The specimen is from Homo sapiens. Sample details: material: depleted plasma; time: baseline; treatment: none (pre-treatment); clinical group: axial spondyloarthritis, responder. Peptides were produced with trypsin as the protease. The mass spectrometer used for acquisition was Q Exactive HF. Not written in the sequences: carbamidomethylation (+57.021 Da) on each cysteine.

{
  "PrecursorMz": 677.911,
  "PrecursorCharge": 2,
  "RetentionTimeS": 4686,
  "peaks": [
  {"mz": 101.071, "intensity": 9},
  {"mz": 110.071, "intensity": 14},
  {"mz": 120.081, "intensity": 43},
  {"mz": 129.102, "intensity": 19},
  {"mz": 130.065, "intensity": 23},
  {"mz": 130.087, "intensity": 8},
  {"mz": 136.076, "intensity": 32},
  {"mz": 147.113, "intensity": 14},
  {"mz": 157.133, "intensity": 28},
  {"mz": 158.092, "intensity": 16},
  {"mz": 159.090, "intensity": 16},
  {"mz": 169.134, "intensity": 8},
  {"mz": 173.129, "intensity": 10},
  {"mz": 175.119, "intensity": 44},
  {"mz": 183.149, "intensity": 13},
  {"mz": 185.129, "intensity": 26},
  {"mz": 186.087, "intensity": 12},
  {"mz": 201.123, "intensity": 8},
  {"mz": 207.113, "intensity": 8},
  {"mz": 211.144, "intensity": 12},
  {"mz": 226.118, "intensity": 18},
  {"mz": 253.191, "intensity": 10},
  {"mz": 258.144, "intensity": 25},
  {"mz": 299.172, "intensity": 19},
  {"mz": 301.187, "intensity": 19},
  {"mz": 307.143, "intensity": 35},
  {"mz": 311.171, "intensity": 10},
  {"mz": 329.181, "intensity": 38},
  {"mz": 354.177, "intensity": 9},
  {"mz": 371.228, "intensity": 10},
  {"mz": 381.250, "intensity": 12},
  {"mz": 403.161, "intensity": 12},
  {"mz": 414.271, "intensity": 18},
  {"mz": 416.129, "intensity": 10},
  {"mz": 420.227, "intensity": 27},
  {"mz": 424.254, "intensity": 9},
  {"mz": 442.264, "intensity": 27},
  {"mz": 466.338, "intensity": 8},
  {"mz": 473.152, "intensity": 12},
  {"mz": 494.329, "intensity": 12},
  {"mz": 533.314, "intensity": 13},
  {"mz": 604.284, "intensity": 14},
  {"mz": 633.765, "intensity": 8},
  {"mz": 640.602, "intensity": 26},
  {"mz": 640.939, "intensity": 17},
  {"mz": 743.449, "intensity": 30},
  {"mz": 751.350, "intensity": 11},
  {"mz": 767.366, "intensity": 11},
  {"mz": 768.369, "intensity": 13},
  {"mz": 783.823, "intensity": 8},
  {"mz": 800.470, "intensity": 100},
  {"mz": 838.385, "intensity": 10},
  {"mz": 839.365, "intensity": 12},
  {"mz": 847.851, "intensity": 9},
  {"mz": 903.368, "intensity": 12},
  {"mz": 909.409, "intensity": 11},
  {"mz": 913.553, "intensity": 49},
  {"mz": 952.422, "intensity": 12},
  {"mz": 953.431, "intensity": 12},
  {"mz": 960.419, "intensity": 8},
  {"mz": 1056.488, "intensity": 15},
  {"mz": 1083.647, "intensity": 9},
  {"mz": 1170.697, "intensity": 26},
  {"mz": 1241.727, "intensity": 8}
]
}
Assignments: 147.113 (y1), 307.143 (y2), 420.227 (y3), 533.314 (y4), 743.449 (y6), 800.470 (y7), 913.553 (y8), 1170.697 (y11), 1241.727 (y12), 185.129 (b2), 329.181 (b4), 442.264 (b5), 129.102 (y1-H2O), 130.087 (y1-NH3), 311.171 (b4-H2O), 424.254 (b5-H2O), 157.133 (a2), 301.187 (a4), 414.271 (a5), 258.144 (internal SGL), 371.228 (internal SGLI), 381.250 (internal LIGP)
Interpretation: IASGLIGPLIICK
P(correct): 99%
Elemental formula: C62H111N15O16S
Theoretical neutral mass: 1353.8054 Da
Intensity explained: 48%
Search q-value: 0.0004
Protein: Ceruloplasmin (CP, P00450)
Position in protein: 189-201
Measured neutral mass: 1353.807 Da
Specificity: one end was not made by the enzyme
Order taken from the database: S3-G4, P8-L9